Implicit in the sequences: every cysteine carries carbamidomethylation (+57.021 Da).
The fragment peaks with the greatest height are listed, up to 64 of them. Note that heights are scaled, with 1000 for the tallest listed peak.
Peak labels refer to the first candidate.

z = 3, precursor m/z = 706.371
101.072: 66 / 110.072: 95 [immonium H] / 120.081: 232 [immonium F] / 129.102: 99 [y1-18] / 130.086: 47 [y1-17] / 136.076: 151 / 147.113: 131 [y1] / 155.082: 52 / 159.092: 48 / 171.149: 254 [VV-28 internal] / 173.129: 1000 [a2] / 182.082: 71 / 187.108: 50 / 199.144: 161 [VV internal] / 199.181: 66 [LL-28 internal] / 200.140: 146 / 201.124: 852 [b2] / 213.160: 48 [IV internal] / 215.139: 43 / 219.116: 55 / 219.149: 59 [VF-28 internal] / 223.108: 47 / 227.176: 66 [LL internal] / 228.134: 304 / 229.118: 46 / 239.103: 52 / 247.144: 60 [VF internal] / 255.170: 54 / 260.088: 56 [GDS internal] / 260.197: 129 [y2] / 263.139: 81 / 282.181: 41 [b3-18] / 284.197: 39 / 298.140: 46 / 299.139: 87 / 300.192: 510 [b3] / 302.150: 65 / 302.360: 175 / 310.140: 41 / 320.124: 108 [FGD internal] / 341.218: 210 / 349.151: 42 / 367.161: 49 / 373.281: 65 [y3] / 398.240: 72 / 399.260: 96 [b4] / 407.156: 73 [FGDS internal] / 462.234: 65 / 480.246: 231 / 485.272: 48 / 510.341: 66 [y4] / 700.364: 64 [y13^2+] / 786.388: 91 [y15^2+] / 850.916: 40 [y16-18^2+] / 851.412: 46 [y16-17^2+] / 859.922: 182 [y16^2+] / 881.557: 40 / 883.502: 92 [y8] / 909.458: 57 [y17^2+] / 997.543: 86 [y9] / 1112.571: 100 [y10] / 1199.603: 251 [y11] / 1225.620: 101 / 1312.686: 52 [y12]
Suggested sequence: SIVVFGDSLSDNGNTTHLLK, 99%
Bonds covered: 14 of 19
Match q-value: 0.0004
Precursor neutral mass: 2116.091 Da
Order not shown by the fragments: S1-I2, G6-D7, G13-T16

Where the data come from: Derived from Legionella pneumophila. Protease: trypsin. Instrument: Q Exactive; fragmentation: HCD.